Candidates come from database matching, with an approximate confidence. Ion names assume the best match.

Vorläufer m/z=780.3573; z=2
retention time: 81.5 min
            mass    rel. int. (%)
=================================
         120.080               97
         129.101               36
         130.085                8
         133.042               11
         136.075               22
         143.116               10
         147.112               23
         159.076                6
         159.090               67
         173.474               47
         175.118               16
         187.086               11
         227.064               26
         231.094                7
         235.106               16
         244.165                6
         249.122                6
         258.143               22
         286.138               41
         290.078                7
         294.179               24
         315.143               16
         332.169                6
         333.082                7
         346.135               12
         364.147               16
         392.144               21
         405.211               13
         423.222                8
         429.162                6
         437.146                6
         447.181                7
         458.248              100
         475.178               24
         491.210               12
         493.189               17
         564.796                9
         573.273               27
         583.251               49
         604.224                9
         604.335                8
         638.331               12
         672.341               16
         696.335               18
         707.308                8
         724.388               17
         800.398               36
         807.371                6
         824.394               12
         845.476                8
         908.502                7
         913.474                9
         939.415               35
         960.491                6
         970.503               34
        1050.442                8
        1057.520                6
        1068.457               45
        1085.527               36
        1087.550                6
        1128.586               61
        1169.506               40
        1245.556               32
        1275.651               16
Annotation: 175.118: y1 | 458.248: y3 | 573.273: y4 | 672.341: y5 | 800.398: y6 | 913.474: y7 | 970.503: y8 | 1085.527: y9 | 1245.556: y10 | 315.143: b3 | 286.138: internal DGL | 333.082: internal C(+57.02)DG | 133.042: imm(C(cam)) | 159.090: imm(W)
Leading candidate: AGWC(+57.02)DGLQVDPWR
Probability: 99%
Competing matches: -
PTMs: carbamidomethylation on C4
Matched intensity: 33%
Cleavages seen: 9 of 12
Stretches of unproven order: A1-W3, P11-W12

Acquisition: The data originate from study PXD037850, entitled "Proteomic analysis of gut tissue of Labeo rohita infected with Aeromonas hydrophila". The specimen is from Labeo rohita. Sample conditions: material: intestine tissue; treatment: vehicle (PBS injection); time: 48 hours post infection. Protease: trypsin. The mass spectrometer used was Orbitrap Fusion, with HCD as the fragmentation method.